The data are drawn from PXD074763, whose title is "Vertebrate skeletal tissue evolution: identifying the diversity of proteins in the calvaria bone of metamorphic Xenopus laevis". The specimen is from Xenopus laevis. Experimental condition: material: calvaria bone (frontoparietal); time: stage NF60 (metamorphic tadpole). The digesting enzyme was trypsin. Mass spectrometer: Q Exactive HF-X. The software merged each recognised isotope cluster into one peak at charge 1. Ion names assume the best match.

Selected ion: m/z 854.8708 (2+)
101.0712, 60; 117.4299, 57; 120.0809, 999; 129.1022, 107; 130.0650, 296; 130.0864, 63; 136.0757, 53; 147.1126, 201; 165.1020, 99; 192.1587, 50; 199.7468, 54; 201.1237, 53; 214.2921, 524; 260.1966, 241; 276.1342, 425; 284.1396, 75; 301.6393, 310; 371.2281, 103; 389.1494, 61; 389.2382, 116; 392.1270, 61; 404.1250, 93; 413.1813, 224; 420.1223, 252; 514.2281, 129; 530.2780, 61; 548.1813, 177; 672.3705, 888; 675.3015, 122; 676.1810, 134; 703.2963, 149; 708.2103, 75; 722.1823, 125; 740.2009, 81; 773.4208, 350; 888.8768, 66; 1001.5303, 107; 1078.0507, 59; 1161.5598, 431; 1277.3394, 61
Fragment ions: 101.0712: immonium Q, 120.0809: immonium F, 129.1022: y(1)-18, 130.0864: y(1)-17, 147.1126: y(1), 260.1966: y(2), 276.1342: internal FQ, 284.1396: internal PW, 371.2281: y(3)-18, 389.1494: internal C(cam)DI, 389.2382: y(3), 392.1270: a(3), 404.1250: internal QC(cam)D, 413.1813: internal PWE, 420.1223: b(3), 514.2281: internal TPWE, 548.1813: b(4), 672.3705: y(5), 708.2103: b(5), 773.4208: y(6), 1001.5303: y(8), 1161.5598: y(9)
Candidate sequences:
1) C(pyrocam)EFQC(cam)DITPWEIK, probability 70%
2) something else, probability 30%
Neutral mass: 1707.727 Da